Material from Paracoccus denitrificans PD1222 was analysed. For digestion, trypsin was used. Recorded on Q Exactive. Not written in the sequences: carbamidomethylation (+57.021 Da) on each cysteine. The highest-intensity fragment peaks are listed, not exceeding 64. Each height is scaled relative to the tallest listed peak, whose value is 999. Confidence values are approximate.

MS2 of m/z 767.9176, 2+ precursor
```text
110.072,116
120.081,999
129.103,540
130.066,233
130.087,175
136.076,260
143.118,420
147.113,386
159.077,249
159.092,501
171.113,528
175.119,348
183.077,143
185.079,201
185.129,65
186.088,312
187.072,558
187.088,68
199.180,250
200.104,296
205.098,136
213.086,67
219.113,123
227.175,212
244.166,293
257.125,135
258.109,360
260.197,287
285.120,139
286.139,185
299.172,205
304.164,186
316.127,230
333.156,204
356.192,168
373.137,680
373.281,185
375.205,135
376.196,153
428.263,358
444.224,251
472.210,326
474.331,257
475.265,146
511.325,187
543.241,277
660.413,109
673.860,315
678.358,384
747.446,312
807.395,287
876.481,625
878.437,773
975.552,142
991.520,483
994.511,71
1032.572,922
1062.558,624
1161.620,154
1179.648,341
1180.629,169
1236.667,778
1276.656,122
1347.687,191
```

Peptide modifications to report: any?
No, none.

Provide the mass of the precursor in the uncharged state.
Computed: 1533.821 Da. Method: (m/z − 1.00728) × 2.

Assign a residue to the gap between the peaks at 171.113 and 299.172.
The distance between the peaks is 128.059, which fits the residue mass of glutamine (Q), 128.059.

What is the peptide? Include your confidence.
VAQGFGVESWTLLK 99%

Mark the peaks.
147.113 → y1
260.197 → y2
373.281 → y3
474.331 → y4
660.413 → y5
747.446 → y6
876.481 → y7
975.552 → y8
1032.572 → y9
1179.648 → y10
1236.667 → y11
171.113 → b2
299.172 → b3
356.192 → b4
129.103 → y1-H2O
130.087 → y1-NH3
1161.620 → y10-H2O
1347.687 → y12-NH3
673.860 → y12-H2O 2+
143.118 → a2
186.088 → int(QG)
199.180 → int(LL-CO)
200.104 → int(AQ)
205.098 → int(GF)
227.175 → int(LL)
257.125 → int(AQG)
286.139 → int(GVE)
304.164 → int(FGV)
333.156 → int(QGF)
120.081 → F immonium
159.092 → W immonium